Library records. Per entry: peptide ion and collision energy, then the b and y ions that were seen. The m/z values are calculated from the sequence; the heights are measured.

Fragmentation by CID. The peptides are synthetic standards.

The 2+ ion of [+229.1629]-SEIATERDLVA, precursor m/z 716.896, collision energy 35
317.202 70 (b1);
402.217 10 (y7++);
417.234 20 (y4);
437.735 10 (y8++);
446.245 310 (b2);
494.277 20 (y9++);
508.782 160 (b7++);
558.798 130 (y10++);
559.329 190 (b3);
566.296 1000 (b8++);
573.336 230 (y5);
622.838 560 (b9++);
630.366 190 (b4);
672.372 960 (b10++);
702.378 180 (y6);
731.414 90 (b5);
803.426 80 (y7);
860.456 210 (b6);
874.463 200 (y8);
987.547 290 (y9);
1116.589 80 (y10);
1244.668 20 (b9)

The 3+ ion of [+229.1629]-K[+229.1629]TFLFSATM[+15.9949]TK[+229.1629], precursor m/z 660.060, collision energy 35
294.218 30 (b1++);
312.683 20 (y3++);
344.742 50 (b2++);
363.207 60 (y4++);
376.276 230 (y1);
398.725 10 (y5++);
418.276 280 (b3++);
474.818 340 (b4++);
477.323 470 (y2);
515.776 30 (y7++);
548.352 360 (b5++);
587.428 30 (b1);
591.868 730 (b6++);
624.359 290 (y3);
627.387 1000 (b7++);
645.852 130 (y9++);
677.910 650 (b8++);
688.476 20 (b2);
725.406 280 (y4);
751.428 240 (b9++);
796.444 110 (y5);
801.952 190 (b10++);
835.544 20 (b3);
883.476 140 (y6);
948.628 60 (b4);
1030.544 60 (y7);
1095.697 70 (b5);
1143.628 30 (y8);
1182.729 30 (b6);
1253.766 30 (b7)

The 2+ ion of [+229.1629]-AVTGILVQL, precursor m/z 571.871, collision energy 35
260.160 348 (y2);
359.229 130 (y3);
400.276 43 (b2);
472.313 130 (y4);
501.323 22 (b3);
671.429 239 (b5);
743.466 43 (y7);
784.513 478 (b6);
883.581 1000 (b7)

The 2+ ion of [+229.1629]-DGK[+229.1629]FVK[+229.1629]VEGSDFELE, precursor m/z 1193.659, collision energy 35
345.197 20 (b1);
652.282 10 (y5);
731.473 100 (b7++);
759.477 40 (b3);
796.336 280 (y7);
824.505 50 (b9++);
868.021 50 (b10++);
906.545 50 (b4);
925.379 1000 (y8);
999.069 120 (b12++);
1005.613 70 (b5);
1021.564 630 (y14++);
1024.447 10 (y9);
1063.590 410 (b13++);
1120.133 370 (b14++);
1362.871 50 (b6);
1381.705 70 (y10);
1461.940 40 (b7);
1480.773 30 (y11);
1590.982 30 (b8);
1627.842 30 (y12)

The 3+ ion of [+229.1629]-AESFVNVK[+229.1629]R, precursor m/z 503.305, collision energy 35
175.119 224 (y1);
266.692 13 (y2++);
301.207 92 (b1);
316.226 79 (y3++);
373.248 39 (y4++);
422.782 132 (y5++);
430.250 368 (b2);
496.316 237 (y6++);
517.282 171 (b3);
532.377 13 (y2);
539.832 631 (y7++);
604.353 184 (y8++);
631.445 39 (y3);
664.350 513 (b4);
667.398 1000 (b8++);
745.488 53 (y4);
763.419 158 (b5);
877.462 118 (b6);
976.530 39 (b7)

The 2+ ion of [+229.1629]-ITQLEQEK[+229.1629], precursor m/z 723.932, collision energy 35
343.254 440 (b1);
376.276 570 (y1);
444.302 190 (b2);
505.318 240 (y2);
552.809 90 (y7++);
572.361 320 (b3);
633.377 430 (y3);
685.445 380 (b4);
762.419 400 (y4);
814.487 410 (b5);
875.504 380 (y5);
942.546 180 (b6);
1003.562 200 (y6);
1071.588 410 (b7);
1104.610 1000 (y7)

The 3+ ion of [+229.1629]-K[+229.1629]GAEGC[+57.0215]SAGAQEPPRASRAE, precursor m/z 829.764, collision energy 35
294.218 10 (b1++);
322.728 10 (b2++);
345.188 20 (y6++);
358.247 30 (b3++);
375.199 10 (y3);
393.714 10 (y7++);
422.768 60 (b4++);
442.241 1000 (y8++);
451.279 20 (b5++);
462.231 20 (y4);
506.762 20 (y9++);
531.294 90 (b6++);
533.268 60 (y5);
570.791 40 (y10++);
574.810 110 (b7++);
587.428 130 (b1);
606.310 20 (y11++);
610.329 120 (b8++);
634.821 50 (y12++);
638.840 250 (b9++);
644.450 40 (b2);
670.339 60 (y13++);
674.358 160 (b10++);
689.369 90 (y6);
713.855 60 (y14++);
715.487 140 (b3);
738.387 330 (b11++);
786.422 600 (y7);
793.871 200 (y15++);
802.909 570 (b12++);
822.381 100 (y16++);
844.529 180 (b4);
883.474 150 (y8);
886.903 60 (y17++);
901.551 20 (b5);
922.421 30 (y18++);
950.932 260 (y19++);
978.012 100 (b15++);
1012.517 10 (y9);
1013.531 10 (b16++);
1057.047 30 (b17++);
1061.581 40 (b6);
1148.613 110 (b7);
1170.616 20 (b19++);
1219.651 40 (b8);
1268.634 20 (y12);
1276.672 20 (b9);
1347.709 30 (b10);
1475.768 40 (b11);
1586.734 10 (y15);
1604.810 290 (b12)

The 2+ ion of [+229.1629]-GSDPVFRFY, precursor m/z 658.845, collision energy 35
287.192 20 (b1);
374.224 20 (b2);
489.251 1000 (b3);
494.774 90 (b7++);
568.309 20 (b8++);
685.372 50 (b5);
828.440 1000 (y6);
832.440 20 (b6)

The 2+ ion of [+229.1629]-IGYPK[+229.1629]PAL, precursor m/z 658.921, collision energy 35
300.192 40 (y3);
343.254 360 (b1);
400.276 210 (b2);
459.287 20 (y6++);
487.797 30 (y7++);
509.328 1000 (b5++);
557.855 70 (b6++);
563.339 570 (b3);
593.373 690 (b7++);
754.502 870 (y5);
917.566 120 (y6);
974.587 620 (y7);
1017.650 70 (b5)

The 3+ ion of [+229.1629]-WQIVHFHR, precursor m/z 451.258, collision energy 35
156.593 10 (y2++);
175.119 320 (y1);
230.127 100 (y3++);
298.656 510 (y4++);
312.178 170 (y2);
348.190 160 (y5++);
404.732 80 (y6++);
416.250 70 (b1);
447.263 10 (b5++);
459.246 480 (y3);
468.762 60 (y7++);
520.798 180 (b6++);
544.308 530 (b2);
589.327 340 (b7++);
596.305 1000 (y4);
657.392 590 (b3);
695.374 130 (y5);
756.461 520 (b4);
808.458 10 (y6);
893.519 20 (b5);
1040.588 20 (b6)